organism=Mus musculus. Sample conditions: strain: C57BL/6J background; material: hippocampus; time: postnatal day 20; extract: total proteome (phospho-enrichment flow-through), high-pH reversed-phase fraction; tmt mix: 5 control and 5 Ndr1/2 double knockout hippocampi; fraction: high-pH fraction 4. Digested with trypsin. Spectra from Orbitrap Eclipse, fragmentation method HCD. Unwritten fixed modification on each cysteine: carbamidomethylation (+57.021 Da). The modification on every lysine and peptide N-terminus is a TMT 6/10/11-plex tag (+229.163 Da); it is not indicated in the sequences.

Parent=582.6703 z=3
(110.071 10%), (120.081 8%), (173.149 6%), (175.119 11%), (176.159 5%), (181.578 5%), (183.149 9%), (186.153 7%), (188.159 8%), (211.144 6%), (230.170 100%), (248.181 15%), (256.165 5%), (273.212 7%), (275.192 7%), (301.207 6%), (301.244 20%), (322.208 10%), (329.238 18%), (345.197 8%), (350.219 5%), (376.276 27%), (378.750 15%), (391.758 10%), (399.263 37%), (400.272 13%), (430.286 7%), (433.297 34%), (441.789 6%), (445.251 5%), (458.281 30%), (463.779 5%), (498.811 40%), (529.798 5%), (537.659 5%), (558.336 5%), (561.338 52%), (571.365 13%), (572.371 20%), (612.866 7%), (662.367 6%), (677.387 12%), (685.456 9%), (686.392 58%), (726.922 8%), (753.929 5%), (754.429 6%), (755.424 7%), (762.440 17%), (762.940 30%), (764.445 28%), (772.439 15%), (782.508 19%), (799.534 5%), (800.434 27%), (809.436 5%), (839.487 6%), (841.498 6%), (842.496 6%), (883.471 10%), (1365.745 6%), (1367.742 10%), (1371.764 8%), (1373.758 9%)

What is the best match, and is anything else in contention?
VELDNM[+15.9949]PLRGK - confident, 99%

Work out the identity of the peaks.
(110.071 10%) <?>, (120.081 8%) <?>, (173.149 6%) <?>, (175.119 11%) <?>, (176.159 5%) <?>, (181.578 5%) <?>, (183.149 9%) <?>, (186.153 7%) <?>, (188.159 8%) <?>, (211.144 6%) <?>, (230.170 100%) <intact tag>, (248.181 15%) <?>, (256.165 5%) <?>, (273.212 7%) <?>, (275.192 7%) <?>, (301.207 6%) <?>, (301.244 20%) <a1>, (322.208 10%) <?>, (329.238 18%) <b1>, (345.197 8%) <?>, (350.219 5%) <?>, (376.276 27%) <y1>, (378.750 15%) <?>, (391.758 10%) <y5-NH3(2+)>, (399.263 37%) <?>, (400.272 13%) <y5(2+)>, (430.286 7%) <a2>, (433.297 34%) <y2>, (441.789 6%) <?>, (445.251 5%) <?>, (458.281 30%) <b2>, (463.779 5%) <?>, (498.811 40%) <?>, (529.798 5%) <?>, (537.659 5%) <?>, (558.336 5%) <?>, (561.338 52%) <p-CH4SO(3+)>, (571.365 13%) <b3>, (572.371 20%) <y3-NH3>, (612.866 7%) <?>, (662.367 6%) <?>, (677.387 12%) <?>, (685.456 9%) <y4-NH3>, (686.392 58%) <b4>, (726.922 8%) <?>, (753.929 5%) <?>, (754.429 6%) <?>, (755.424 7%) <?>, (762.440 17%) <?>, (762.940 30%) <?>, (764.445 28%) <?>, (772.439 15%) <a5>, (782.508 19%) <y5-NH3>, (799.534 5%) <y5>, (800.434 27%) <b5>, (809.436 5%) <?>, (839.487 6%) <?>, (841.498 6%) <?>, (842.496 6%) <?>, (883.471 10%) <b6-CH4SO>, (1365.745 6%) <?>, (1367.742 10%) <?>, (1371.764 8%) <?>, (1373.758 9%) <?>